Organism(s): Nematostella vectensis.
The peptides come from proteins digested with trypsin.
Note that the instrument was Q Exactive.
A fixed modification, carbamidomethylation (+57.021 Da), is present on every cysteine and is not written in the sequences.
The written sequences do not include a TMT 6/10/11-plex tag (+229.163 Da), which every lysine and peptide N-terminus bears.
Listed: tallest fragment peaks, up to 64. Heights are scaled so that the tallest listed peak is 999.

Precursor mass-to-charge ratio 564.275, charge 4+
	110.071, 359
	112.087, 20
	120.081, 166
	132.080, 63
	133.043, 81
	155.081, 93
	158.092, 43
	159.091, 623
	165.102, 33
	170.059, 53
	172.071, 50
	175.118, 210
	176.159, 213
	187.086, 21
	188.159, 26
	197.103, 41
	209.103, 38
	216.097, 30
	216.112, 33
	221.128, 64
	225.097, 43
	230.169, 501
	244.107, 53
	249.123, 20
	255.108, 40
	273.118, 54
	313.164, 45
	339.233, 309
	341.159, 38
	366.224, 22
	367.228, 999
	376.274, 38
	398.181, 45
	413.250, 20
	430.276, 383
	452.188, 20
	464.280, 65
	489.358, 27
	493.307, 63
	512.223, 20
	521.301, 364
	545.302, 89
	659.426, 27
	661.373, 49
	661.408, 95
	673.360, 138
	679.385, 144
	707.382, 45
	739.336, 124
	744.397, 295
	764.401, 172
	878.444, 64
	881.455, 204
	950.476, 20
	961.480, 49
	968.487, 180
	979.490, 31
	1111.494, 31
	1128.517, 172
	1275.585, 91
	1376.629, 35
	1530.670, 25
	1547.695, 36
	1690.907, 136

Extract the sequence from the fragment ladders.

A precursor at m/z 564.275 with charge 4+ means a neutral mass of 2253.071 Da.

y ions in order from the C-terminus, measured from water plus a proton (19.018):
y1 175.118: +156.100 = R
y(n) 430.276: +255.158 = a gap that fits R + V (order open)
y(n) 545.302: +115.026 = D
y(n) 673.360: +128.058 = Q
y(n) 744.397: +71.037 = A
y(n) 881.455: +137.058 = H
y(n) 968.487: +87.032 = S
y(n) 1128.517: +160.030 = C(+57.02)
y(n) 1275.585: +147.068 = F
y(n) 1376.629: +101.044 = T
y(n) 1547.695: +171.066 = a gap that fits G + N (order open)
Whole peptide (MH+) minus the last y ion: 706.38 = a gap that this step does not resolve

b series from the N-terminal end, starting value H+ (1.007):
b1 367.228: +366.221 = H with the terminal +229.16
b2 464.280: +97.052 = P
b3 521.301: +57.021 = G
b4 707.382: +186.081 = W
b5 764.401: +57.019 = G
b6 878.444: +114.043 = N
b7 979.490: +101.046 = T

What the steps support is HPGWGNTFCSHAQD<gap 255.158>R; they leave the rest open.

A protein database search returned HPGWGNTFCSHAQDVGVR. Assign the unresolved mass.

VGV accounts for the 255.158 gap (calc. 255.158).
Calculated mass 2253.070 Da; observed 2253.071 Da.

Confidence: confident, 99%
Fragment annotation:
  175.12 y1
  430.28 y4
  545.30 y5
  673.36 y6
  744.40 y7
  881.46 y8
  968.49 y9
  1128.52 y10
  1275.59 y11
  1376.63 y12
  1547.70 y14
  367.23 b1
  464.28 b2
  521.30 b3
  707.38 b4
  764.40 b5
  878.44 b6
  979.49 b7
  158.09 y1-NH3
  413.25 y4-NH3
  950.48 y9-H2O
  1111.49 y10-NH3
  1530.67 y14-NH3
  961.48 b7-H2O
  339.23 a1
  493.31 a3
  679.39 a4
  155.08 internal PG
  172.07 internal GN
  197.10 internal SH-CO
  209.10 internal HA
  216.10 internal NT
  216.11 internal GW-CO
  221.13 internal TF-CO
  225.10 internal SH
  244.11 internal GW
  249.12 internal TF
  255.11 internal GNT-H2O
  273.12 internal GNT
  341.16 internal PGW
  398.18 internal PGWG
  452.19 internal HAQD
  512.22 internal PGWGN
  110.07 immonium H
  112.09 immonium R-NH3
  120.08 immonium F
  133.04 immonium C(cam)
  159.09 immonium W
  230.17 whole tag